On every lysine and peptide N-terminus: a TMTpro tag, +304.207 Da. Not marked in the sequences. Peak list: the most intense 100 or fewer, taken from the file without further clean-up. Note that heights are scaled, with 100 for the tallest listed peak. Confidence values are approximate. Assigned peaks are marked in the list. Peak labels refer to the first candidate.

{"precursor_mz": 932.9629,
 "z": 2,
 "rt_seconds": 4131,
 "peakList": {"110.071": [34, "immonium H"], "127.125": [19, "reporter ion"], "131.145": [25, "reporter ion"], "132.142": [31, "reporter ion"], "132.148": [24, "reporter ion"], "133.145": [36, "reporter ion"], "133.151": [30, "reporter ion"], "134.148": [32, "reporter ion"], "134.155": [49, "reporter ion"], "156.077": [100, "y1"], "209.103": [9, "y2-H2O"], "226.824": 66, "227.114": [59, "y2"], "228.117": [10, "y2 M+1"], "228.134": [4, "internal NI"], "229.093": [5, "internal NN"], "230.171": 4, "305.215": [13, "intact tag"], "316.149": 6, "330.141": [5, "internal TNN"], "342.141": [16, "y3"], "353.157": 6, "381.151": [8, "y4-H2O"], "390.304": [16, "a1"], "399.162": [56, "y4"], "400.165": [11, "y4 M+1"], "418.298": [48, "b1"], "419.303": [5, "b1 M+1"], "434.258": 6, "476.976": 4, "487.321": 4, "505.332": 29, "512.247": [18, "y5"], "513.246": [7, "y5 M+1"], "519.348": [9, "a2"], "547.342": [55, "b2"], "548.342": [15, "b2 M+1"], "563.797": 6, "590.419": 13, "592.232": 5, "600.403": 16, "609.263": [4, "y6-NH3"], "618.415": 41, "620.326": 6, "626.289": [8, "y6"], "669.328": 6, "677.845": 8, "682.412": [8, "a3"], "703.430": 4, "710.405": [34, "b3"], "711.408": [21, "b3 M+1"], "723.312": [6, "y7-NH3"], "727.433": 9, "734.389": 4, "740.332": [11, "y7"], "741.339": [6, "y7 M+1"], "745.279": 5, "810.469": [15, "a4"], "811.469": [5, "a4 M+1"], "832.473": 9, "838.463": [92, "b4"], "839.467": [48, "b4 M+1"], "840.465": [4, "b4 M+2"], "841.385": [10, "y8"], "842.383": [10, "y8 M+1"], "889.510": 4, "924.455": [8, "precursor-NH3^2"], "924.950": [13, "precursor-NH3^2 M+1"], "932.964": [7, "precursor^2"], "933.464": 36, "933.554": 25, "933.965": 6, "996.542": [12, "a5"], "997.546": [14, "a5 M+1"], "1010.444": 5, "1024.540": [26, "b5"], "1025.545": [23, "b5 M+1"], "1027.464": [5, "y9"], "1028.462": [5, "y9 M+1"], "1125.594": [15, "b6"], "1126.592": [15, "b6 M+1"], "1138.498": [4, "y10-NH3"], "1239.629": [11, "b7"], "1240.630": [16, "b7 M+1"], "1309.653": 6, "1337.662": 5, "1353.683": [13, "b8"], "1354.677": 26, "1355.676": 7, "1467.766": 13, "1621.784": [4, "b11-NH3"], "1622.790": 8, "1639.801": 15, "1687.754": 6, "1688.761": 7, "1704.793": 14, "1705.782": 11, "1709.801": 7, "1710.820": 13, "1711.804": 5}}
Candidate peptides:
  LEYQWTNNIGDAH, firm, 99%
Modifications: only the fixed ones; Elemental formula: C77[13C]7H122N20[15N]2O26; Mass error: +1.9 ppm; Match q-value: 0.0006; Peptide ends: one end was not made by the enzyme; Order taken from the database: none

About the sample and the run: Proteins were cut into peptides with trypsin. The peptides were measured on Orbitrap Fusion Lumos.